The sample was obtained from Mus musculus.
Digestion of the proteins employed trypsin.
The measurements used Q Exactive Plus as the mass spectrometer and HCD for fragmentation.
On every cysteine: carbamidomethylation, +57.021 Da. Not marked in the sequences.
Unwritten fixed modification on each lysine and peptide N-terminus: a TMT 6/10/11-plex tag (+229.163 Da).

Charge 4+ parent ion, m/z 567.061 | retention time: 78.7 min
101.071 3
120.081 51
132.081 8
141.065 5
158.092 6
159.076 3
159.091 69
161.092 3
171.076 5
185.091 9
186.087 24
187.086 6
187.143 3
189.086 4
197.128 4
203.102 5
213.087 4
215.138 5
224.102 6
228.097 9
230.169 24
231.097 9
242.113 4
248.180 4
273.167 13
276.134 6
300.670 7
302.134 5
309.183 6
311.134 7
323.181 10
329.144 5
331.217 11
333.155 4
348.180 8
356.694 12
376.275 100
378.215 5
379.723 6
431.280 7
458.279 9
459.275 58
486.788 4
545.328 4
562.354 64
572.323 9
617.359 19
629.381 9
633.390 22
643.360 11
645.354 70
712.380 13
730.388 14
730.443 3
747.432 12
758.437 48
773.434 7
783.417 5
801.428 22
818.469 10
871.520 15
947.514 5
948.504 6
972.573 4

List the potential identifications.
- TQWLLTSGTTEANAWK (confidence 99%)

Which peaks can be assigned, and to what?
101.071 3 Q immonium
120.081 51 n/a
132.081 8 n/a
141.065 5 internal-GT-H2O
158.092 6 internal-AN-CO
159.076 3 internal-GT
159.091 69 W immonium
161.092 3 internal-TS-CO
171.076 5 internal-TS-H2O
185.091 9 internal-TT-H2O
186.087 24 internal-AN
187.086 6 n/a
187.143 3 internal-LT-CO
189.086 4 internal-TS
197.128 4 internal-LT-H2O
203.102 5 internal-TT
213.087 4 internal-TE-H2O
215.138 5 internal-LT
224.102 6 n/a
228.097 9 n/a
230.169 24 whole tag
231.097 9 internal-TE
242.113 4 n/a
248.180 4 n/a
273.167 13 y2-NH3(2+)
276.134 6 n/a
300.670 7 n/a
302.134 5 internal-TEA
309.183 6 n/a
311.134 7 n/a
323.181 10 n/a
329.144 5 n/a
331.217 11 b1
333.155 4 n/a
348.180 8 n/a
356.694 12 n/a
376.275 100 y1
378.215 5 n/a
379.723 6 n/a
431.280 7 a2
458.279 9 n/a
459.275 58 b2
486.788 4 n/a
545.328 4 y2-NH3
562.354 64 y2
572.323 9 n/a
617.359 19 a3
629.381 9 n/a
633.390 22 y3
643.360 11 n/a
645.354 70 b3
712.380 13 n/a
730.388 14 n/a
730.443 3 a4
747.432 12 y4
758.437 48 b4
773.434 7 n/a
783.417 5 n/a
801.428 22 n/a
818.469 10 y5
871.520 15 b5
947.514 5 y6
948.504 6 n/a
972.573 4 b6

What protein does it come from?
Streptavidin (P22629, Streptomyces avidinii), residues 130 to 145.